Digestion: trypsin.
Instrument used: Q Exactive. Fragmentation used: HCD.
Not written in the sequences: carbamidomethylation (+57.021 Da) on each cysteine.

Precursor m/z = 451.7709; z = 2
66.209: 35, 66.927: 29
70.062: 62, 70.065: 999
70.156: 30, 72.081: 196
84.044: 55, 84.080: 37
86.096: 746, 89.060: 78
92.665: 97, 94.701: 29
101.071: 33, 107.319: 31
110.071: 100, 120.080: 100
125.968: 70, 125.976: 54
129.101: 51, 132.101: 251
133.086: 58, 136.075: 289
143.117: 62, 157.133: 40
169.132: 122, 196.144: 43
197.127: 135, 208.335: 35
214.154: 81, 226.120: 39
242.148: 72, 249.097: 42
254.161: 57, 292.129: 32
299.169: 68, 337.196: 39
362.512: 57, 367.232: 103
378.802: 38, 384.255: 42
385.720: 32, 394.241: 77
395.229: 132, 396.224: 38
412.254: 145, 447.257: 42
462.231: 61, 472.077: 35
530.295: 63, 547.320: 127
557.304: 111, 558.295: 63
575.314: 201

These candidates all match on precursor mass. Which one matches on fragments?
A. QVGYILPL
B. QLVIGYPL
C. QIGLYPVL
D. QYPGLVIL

The answer is C, QIGLYPVL.

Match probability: 95%
Interpreted peaks:
P immonium	70.065
V immonium	72.081
Q-NH3 immonium	84.044
L/I immonium	86.096
a1	101.071
y1	132.101
Y immonium	136.075
internal PV-CO	169.132
internal PV	197.127
a2	214.154
b2	242.148
b3	299.169
a4	384.255
b4-H2O	394.241
b4-NH3	395.229
b4	412.254
internal IGLY	447.257
a5	547.320
b5-H2O	557.304
b5-NH3	558.295
b5	575.314